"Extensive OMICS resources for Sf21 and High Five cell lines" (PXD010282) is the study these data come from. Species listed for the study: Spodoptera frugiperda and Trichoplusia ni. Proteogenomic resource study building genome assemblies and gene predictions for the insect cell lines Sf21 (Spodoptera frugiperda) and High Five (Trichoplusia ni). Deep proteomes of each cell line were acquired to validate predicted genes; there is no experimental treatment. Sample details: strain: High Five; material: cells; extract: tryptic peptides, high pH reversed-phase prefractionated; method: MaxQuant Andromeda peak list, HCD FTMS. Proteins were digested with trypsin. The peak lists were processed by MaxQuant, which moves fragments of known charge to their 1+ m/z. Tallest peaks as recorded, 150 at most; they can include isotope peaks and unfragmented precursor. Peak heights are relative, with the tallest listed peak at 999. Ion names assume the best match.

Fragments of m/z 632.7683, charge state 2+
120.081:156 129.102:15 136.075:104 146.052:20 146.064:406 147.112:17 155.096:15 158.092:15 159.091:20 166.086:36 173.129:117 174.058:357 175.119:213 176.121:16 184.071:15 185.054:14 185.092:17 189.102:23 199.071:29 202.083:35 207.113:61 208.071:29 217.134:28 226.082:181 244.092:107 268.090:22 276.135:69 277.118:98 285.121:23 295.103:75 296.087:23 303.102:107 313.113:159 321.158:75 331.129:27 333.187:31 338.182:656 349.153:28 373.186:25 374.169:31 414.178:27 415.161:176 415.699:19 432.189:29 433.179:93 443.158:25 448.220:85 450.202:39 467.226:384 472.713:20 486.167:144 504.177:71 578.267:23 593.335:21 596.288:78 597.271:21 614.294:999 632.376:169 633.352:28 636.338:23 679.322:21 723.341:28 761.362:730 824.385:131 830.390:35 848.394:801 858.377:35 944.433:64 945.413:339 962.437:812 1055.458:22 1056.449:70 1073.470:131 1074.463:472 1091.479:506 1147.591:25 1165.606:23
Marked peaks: 175.119: y1 +R, 338.182: y2 +Y, 467.226: y3 +E, 614.294: y4 +F, 761.362: y5 +F, 848.394: y6 +S, 962.437: y7 +N, 1091.479: y8 +E, 174.058: b1 +(ac)-M, 303.102: b2 +E, 504.177: b4 +NS, 158.092: y1-NH3, 321.158: y2-NH3, 450.202: y3-NH3, 596.288: y4-H2O, 597.271: y4-NH3, 830.390: y6-H2O, 415.699: y6-H2O²⁺, 944.433: y7-H2O, 945.413: y7-NH3, 472.713: y7-H2O²⁺, 1073.470: y8-H2O, 1074.463: y8-NH3, 486.167: b4-H2O, 146.064: a1, 184.071: internal NS-H2O, 202.083: internal NS, 226.082: internal EN-H2O, 244.092: internal EN, 277.118: internal FE, 349.153: internal NSF, 120.081: immonium F, 136.075: immonium Y, 176.121: y1 13C
Best match: (ac)-MENSFFEYR
Confidence: 99%
Error: -0.8 ppm; Backbone bonds with an ion: 8 of 8; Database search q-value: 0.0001; Protein's organism: Trichoplusia ni; Observed mass: 1263.522 Da; Order not shown by the fragments: none